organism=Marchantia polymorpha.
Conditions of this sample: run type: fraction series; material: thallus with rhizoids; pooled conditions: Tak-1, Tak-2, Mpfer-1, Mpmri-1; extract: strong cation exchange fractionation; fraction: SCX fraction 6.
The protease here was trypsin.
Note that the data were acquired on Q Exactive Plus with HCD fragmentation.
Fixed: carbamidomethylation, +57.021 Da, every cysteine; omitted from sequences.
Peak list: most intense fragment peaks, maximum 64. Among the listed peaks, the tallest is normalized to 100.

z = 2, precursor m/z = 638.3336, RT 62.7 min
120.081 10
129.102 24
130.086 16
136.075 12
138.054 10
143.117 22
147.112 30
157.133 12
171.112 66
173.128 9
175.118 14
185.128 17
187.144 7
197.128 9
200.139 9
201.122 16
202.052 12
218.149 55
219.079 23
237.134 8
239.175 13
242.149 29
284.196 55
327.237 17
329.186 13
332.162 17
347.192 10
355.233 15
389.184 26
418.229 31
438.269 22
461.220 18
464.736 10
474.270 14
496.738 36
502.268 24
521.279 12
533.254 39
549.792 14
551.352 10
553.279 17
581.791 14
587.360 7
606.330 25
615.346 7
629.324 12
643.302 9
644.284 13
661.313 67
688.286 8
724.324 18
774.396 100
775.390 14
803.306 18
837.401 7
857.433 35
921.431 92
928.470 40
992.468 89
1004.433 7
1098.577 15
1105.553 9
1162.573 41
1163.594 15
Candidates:
#1 IGLAM[+15.9949]IQDAEAK	secure
PTMs: oxidation on M5
Calculated mass: 1274.6540 Da
Precursor mass error: -1.1 ppm
Bonds covered: 11 of 11
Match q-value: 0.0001
From protein: Tryptophan synthase beta chain-like PALP domain-containing protein (AXG93_2543s1100, A0A176VML6)
Location: 108-119
Taxon: Marchantia polymorpha
Order not shown by the fragments: none
Peak assignments: 774.396 [y7]; 921.431 [y8]; 992.468 [y9]; 661.313 [y6]; 171.112 [b2]; 284.196 [b3]; 218.149 [y2]; 1162.573 [y11]; 928.470 [y9-CH4SO]; 533.254 [y5]; 496.738 [y9++]; 857.433 [y8-CH4SO]; 418.229 [y4]; 147.112 [y1]; 242.149 [internal-IQ]; 389.184 [internal-M[+15.9949]IQ]; 606.330 [precursor-CH4SO++]; 502.268 [b5]; 129.102 [y1-H2O]; 219.079 [internal-AM[+15.9949]]; 143.117 [a2]; 438.269 [b5-CH4SO]; 461.220 [y8++]; 332.162 [internal-LAM[+15.9949]]; 185.128 [internal-LA]; 553.279 [y10++]; 327.237 [a4]; 201.122 [y2-NH3]; 130.086 [y1-NH3]; 1098.577 [y11-CH4SO]; 355.233 [b4]; 474.270 [a5]; 581.791 [y11++]; 549.792 [y11-CH4SO++]; 644.284 [y6-NH3]; 629.324 [precursor-H2O++]; 157.133 [internal-LA-CO]; 521.279 [y10-CH4SO++]; 464.736 [y9-CH4SO++]; 551.352 [b6-CH4SO]; 347.192 [y3]; 643.302 [y6-H2O]; 200.139 [y2-H2O]; 1105.553 [y10]; 587.360 [a6]; 615.346 [b6]